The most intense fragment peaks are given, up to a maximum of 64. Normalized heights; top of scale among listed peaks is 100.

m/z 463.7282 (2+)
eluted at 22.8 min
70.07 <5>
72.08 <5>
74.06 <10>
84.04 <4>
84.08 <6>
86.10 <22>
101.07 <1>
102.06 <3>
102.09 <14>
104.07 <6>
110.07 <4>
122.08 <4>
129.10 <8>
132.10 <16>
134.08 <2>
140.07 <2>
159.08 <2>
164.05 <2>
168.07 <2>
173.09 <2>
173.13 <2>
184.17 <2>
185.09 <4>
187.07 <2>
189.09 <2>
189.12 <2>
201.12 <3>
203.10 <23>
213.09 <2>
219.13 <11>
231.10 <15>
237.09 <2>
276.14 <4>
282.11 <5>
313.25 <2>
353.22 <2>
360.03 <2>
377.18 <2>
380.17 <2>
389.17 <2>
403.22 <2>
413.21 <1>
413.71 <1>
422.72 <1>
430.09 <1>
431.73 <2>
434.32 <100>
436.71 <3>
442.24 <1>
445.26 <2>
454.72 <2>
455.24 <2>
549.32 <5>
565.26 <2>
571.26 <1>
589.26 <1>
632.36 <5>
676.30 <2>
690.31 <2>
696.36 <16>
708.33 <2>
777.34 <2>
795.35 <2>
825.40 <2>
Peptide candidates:
  TEM[Oxidation]KTTSL - 99%
Modified residues: oxidation on M3
Chemical formula: C37H67N9O16S
Calculated mass: 925.4426 Da
Mass error: -0.9 ppm
Share of listed intensity explained: 45%
Backbone bonds with an ion: 5 of 7
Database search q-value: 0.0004
Source protein: Serine/threonine-protein kinase SMG1 (SMG1, Q96Q15)
Location: 1056-1063
Measured neutral mass: 925.442 Da
Order taken from the database: K4-T6
Marked peaks:
- a(1), 74.06
- imm(E-H2O), 84.04
- imm(K-NH3), 84.08
- imm(L/I), 86.10
- imm(E), 102.06
- y(1), 132.10
- y(2)-H2O, 201.12
- a(2), 203.10
- b(2)-H2O, 213.09
- y(2), 219.13
- b(2), 231.10
- int M[Oxidation]KT, 377.18
- b(7)-H2O++, 389.17
- y(4)-H2O, 403.22
- y(7)++, 413.21
- y(7)++ 13C, 413.71
- precursor-CH4SO++, 431.73
- precursor-H2O++, 454.72
- y(5), 549.32
- b(5)-H2O, 589.26
- y(6)-CH4SO, 632.36
- b(6)-H2O, 690.31
- y(6), 696.36
- b(6), 708.33
- b(7)-H2O, 777.34
- b(7), 795.35
- y(7), 825.40

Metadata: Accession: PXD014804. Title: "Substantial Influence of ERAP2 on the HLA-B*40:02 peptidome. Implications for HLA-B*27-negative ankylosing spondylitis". Sample species: Homo sapiens. Recorded for this sample: strain: HMy2.C1R transfected with HLA-B*40:02; material: B lymphoblastoid cells; extract: HLA class I-bound peptides (W6/32 immunoaffinity, acid elution). A protease was not used on the sample before the peptides were measured. Instrument: Q Exactive (fragmentation by HCD).